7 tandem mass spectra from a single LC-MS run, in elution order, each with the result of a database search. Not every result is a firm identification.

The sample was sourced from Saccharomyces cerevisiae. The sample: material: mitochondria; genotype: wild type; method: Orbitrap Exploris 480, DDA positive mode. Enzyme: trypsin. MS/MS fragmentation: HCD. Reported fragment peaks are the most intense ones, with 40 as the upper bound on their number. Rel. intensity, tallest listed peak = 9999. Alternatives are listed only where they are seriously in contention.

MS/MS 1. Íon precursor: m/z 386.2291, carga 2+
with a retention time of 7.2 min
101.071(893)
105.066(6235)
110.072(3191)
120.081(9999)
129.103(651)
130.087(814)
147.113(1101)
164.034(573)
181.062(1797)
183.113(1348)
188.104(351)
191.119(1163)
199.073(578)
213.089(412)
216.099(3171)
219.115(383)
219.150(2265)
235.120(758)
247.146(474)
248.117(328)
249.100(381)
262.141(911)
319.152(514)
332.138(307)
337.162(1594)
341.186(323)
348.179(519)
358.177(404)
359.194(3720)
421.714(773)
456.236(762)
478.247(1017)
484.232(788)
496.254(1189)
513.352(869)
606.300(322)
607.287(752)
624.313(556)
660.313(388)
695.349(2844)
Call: GGGSPIRK, probability 50%
Identified fragments: [(129.103, "y1-18"), (130.087, "y1-17"), (147.113, "y1"), (513.352, "y4")]

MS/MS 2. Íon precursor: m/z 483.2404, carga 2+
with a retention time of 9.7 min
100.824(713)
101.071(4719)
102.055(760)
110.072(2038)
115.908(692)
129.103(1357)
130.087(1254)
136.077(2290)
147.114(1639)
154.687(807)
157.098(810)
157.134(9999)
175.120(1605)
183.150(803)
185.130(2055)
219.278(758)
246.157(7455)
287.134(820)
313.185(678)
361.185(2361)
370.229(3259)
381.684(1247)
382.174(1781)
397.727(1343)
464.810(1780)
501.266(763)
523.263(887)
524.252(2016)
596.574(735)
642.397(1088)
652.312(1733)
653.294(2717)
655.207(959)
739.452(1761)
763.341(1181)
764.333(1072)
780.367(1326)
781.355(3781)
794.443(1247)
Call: AIQEYN[Deamidated]AR, probability 99%
Identified fragments: [(101.071, "imm(Q)"), (102.055, "imm(E)"), (136.077, "imm(Y)"), (157.134, "a2"), (175.120, "y1"), (185.130, "b2"), (246.157, "y2"), (313.185, "b3"), (361.185, "y3"), (382.174, "y6-18^2"), (524.252, "y4"), (653.294, "y5"), (763.341, "y6-18"), (764.333, "y6-17"), (781.355, "y6")]

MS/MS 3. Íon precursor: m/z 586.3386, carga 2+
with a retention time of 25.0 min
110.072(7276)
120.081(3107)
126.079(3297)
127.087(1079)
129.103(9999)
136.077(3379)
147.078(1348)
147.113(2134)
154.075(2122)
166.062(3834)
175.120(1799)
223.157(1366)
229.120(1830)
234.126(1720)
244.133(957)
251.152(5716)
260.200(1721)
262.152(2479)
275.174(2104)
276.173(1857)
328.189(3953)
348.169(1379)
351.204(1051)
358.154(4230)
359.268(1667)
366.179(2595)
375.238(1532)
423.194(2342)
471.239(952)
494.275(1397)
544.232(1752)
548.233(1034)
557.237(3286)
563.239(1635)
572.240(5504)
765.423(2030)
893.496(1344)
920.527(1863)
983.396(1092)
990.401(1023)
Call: IHTAAIAAFKQ as its M+1 isotope, probability 60%
Identified fragments: [(110.072, "imm(H)"), (120.081, "imm(F)"), (147.078, "y1"), (223.157, "a2"), (244.133, "internal TAA"), (251.152, "b2"), (275.174, "y2"), (494.275, "b5"), (920.527, "y9")]

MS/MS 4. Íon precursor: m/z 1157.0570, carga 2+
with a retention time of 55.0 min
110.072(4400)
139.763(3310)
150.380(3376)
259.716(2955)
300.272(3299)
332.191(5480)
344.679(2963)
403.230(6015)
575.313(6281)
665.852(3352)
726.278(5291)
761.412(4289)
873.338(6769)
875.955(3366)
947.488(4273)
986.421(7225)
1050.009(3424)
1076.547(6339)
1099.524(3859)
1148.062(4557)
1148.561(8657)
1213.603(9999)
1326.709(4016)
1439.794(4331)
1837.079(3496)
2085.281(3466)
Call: NTHDEEFLIHEWSVTAAGQK as its M+1 isotope, probability 99%
Identified fragments: [(110.072, "imm(H)"), (332.191, "y3"), (403.230, "y4"), (575.313, "y6"), (726.278, "b6"), (761.412, "y8"), (873.338, "b7"), (947.488, "y9"), (986.421, "b8"), (1076.547, "y10"), (1099.524, "b9"), (1213.603, "y11")]

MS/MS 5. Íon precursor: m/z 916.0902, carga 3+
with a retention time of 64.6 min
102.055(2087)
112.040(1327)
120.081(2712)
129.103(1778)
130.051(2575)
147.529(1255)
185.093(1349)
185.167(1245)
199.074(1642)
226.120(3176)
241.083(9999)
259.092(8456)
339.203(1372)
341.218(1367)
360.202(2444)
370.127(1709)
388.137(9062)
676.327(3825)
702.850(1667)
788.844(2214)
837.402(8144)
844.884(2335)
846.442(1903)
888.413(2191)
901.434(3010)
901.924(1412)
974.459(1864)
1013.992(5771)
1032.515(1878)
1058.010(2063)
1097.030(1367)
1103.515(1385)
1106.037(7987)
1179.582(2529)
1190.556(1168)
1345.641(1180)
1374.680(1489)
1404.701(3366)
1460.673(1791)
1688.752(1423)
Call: EEEPENNTVIEGVKEESQPDENTK as its M+2 isotope, probability 55%
Identified fragments: [(102.055, "a1"), (129.103, "y1-18"), (241.083, "b2-18"), (259.092, "b2"), (370.127, "b3-18"), (388.137, "b3"), (901.434, "y16^2"), (1460.673, "y13")]

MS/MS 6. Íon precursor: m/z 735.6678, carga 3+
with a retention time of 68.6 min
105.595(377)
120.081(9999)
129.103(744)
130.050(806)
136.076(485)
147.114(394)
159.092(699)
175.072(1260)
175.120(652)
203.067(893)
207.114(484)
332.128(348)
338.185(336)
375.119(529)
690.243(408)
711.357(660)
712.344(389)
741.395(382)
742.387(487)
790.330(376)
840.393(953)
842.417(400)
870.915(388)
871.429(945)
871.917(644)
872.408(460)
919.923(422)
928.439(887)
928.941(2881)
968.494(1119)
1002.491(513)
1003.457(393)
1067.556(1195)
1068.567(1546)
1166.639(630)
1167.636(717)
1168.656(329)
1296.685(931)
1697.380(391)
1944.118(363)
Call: DSFN[Deamidated]GSDWEVVKEEMIYR, probability 90%
Identified fragments: [(120.081, "imm(F)"), (136.076, "imm(Y)"), (159.092, "imm(W)"), (175.072, "a2"), (175.120, "y1"), (203.067, "b2"), (332.128, "b3-18"), (338.185, "y2"), (375.119, "internal N[Deamidated]GSD"), (711.357, "y5"), (741.395, "y11^2"), (840.393, "y6"), (842.417, "y13^2"), (870.915, "y14^2"), (919.923, "y15-17^2"), (928.439, "y15^2"), (968.494, "y7"), (1067.556, "y8"), (1068.567, "y8 iso1"), (1166.639, "y9"), (1167.636, "y9 iso1")]

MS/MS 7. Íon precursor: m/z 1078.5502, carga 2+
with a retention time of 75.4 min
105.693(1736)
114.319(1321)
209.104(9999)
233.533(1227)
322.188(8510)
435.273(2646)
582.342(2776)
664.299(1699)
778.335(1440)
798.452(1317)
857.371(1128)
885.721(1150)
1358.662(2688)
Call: AHILFQSPIADALNWDESK as its M+1 isotope, probability 90%
Identified fragments: [(209.104, "b2"), (322.188, "b3"), (435.273, "b4"), (582.342, "b5"), (664.299, "y5"), (778.335, "y6"), (1358.662, "y12")]